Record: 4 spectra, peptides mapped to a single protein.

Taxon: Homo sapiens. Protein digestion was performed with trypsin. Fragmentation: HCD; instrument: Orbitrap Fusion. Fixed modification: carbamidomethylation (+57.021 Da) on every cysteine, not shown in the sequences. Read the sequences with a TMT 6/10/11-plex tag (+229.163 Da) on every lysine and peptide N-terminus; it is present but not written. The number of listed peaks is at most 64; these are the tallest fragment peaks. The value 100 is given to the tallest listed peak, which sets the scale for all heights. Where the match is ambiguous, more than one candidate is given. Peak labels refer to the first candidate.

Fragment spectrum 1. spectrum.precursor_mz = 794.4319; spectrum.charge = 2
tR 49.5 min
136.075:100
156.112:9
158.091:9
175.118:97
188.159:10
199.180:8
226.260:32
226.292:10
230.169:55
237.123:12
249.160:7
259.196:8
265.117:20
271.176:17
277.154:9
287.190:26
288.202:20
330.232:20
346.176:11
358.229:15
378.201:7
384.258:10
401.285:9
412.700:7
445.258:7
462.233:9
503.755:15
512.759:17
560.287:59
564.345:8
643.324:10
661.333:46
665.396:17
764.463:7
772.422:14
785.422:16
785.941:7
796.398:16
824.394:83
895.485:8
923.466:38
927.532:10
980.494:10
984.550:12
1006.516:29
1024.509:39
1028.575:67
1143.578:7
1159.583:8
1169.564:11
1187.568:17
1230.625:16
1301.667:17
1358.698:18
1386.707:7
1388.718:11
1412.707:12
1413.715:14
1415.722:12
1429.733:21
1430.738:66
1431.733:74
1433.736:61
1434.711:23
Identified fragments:
136.08: imm(Y)
175.12: y1+
824.39: b6+
1028.58: y8+
560.29: b4+
230.17: cleaved tag
661.33: b5+
1024.51: b8+
923.47: b7+
287.19: b1+
288.20: y2+
265.12: internal-TY
330.23: a2+
665.40: y5+
1301.67: y11+
271.18: y2-NH3+
1187.57: b9+
1230.63: y10+
796.40: a6+
785.42: precursor-H2O++
358.23: b2+
237.12: internal-TY-CO
1169.56: b9-H2O+
384.26: y3-NH3+
643.32: b5-H2O+
927.53: y7+
277.15: internal-YL
158.09: y1-NH3+
401.29: y3+
564.35: y4+
259.20: a1+
1159.58: a9+
445.26: b3+
249.16: internal-YL-CO
764.46: y6+
378.20: internal-TYL
Best candidate: GASDTYVTYLIR 99%

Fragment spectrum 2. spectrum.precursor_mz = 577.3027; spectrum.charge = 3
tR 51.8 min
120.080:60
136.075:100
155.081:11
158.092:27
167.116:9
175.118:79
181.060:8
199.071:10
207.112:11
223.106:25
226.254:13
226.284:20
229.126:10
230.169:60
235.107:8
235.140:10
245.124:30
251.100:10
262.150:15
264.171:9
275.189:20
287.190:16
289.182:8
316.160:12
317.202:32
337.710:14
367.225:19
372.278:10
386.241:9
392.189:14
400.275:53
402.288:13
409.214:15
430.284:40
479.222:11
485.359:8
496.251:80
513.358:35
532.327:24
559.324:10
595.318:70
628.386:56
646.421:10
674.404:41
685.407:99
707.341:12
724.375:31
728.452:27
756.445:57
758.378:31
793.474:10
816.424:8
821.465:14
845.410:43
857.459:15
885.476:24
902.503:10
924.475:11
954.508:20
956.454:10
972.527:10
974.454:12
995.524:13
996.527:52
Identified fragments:
136.08: imm(Y)
685.41: b5+
496.25: y4+
175.12: y1+
595.32: y5+
120.08: imm(F)
230.17: cleaved tag
756.45: b6+
628.39: b4+
400.28: b2+
845.41: y7+
513.36: b3+
758.38: y6+
245.12: y2-NH3+
728.45: a6+
158.09: y1-NH3+
223.11: internal-SY-CO
885.48: b7+
954.51: b8-H2O+
287.19: b1+
409.21: y3+
262.15: y2+
392.19: y3-NH3+
974.45: y8+
207.11: internal-SF-CO
479.22: y4-NH3+
972.53: b8+
372.28: a2+
956.45: y8-H2O+
251.10: internal-SY
485.36: a3+
235.11: internal-SF
Best candidate: GLIDGAESYVSFSR 99%

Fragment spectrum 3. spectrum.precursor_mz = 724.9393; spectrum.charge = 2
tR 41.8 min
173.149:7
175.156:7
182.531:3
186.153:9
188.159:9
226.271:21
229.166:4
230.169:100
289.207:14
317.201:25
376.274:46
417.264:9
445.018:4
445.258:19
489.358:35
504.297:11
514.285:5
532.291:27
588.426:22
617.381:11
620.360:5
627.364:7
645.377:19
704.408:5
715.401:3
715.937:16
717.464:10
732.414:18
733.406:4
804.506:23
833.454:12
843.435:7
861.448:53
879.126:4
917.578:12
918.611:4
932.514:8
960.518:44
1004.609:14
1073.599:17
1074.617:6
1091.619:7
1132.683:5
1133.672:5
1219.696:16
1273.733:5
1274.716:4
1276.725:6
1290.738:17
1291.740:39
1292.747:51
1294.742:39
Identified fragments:
230.17: cleaved tag
861.45: b6+
376.27: y1+
960.52: b7+
489.36: y2+
532.29: b3+
317.20: b1+
804.51: y5+
588.43: y3+
445.26: b2+
645.38: b4+
732.41: b5+
1073.60: b8+
715.94: precursor-H2O++
1004.61: y7+
289.21: a1+
833.45: a6+
917.58: y6+
504.30: a3+
617.38: a4+
717.46: y4+
417.26: a2+
843.44: b6-H2O+
627.36: b4-H2O+
514.29: b3-H2O+
704.41: a5+
1132.68: y8+
Best candidate: SQSLSEVLK 99%

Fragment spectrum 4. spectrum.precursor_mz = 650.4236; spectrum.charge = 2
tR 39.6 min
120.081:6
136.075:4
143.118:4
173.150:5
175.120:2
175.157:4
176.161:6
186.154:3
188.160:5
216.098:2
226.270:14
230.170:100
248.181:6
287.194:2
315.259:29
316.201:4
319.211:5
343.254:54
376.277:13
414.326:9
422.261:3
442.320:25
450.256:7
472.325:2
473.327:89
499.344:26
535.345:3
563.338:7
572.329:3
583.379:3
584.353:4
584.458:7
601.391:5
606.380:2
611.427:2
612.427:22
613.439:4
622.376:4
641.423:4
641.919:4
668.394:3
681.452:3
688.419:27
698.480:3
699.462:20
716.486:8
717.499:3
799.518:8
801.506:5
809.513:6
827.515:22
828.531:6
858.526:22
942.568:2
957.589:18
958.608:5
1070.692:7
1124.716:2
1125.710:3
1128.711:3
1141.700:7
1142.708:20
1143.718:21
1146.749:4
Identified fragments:
230.17: cleaved tag
473.33: y2+
343.25: b1+
315.26: a1+
688.42: y4+
499.34: b3+
442.32: b2+
612.43: b4+
858.53: y6+
827.52: b6+
699.46: b5+
957.59: y7+
376.28: y1+
414.33: a2+
809.51: b6-H2O+
601.39: y3+
801.51: y5+
641.92: precursor-NH3++
584.35: y3-NH3+
641.42: precursor-H2O++
681.45: b5-H2O+
583.38: y3-H2O+
216.10: internal-SQ
Best candidate: LVGISQPK 99%

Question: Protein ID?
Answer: Receptor-type tyrosine-protein phosphatase eta (PTPRJ, Q12913).

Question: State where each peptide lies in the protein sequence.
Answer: GASDTYVTYLIR (877-888), SQSLSEVLK (895-903), GLIDGAESYVSFSR (946-959), LVGISQPK (1050-1057).

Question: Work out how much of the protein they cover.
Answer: Sequence coverage is 3% (43 of 1337 residues).